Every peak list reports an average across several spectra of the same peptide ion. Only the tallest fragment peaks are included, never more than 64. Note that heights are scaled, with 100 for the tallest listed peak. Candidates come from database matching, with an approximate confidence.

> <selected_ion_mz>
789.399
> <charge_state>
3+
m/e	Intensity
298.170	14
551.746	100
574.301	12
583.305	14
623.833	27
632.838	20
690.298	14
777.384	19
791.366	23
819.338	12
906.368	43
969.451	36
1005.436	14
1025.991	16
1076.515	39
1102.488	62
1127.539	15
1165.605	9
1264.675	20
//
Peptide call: LTTIGNIVHESVPVSEDEANNK [good, 90%]
Mods: none; Calculated monoisotopic mass: 2365.1761 Da; Stretches of unproven order: L1-T2, G5-S11, D17-K22
Ions assigned: b3-H2O 298.170, y10²⁺ 551.746, b11-H2O²⁺ 574.301, b11²⁺ 583.305, b12-H2O²⁺ 623.833, b12²⁺ 632.838, y6 690.298, y7 819.338, y8 906.368, y18²⁺ 969.451, y9 1005.436, y19²⁺ 1025.991, y20²⁺ 1076.515, y10 1102.488, b11 1165.605, b12 1264.675

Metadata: Material from Zea mays was analysed. These are CID spectra.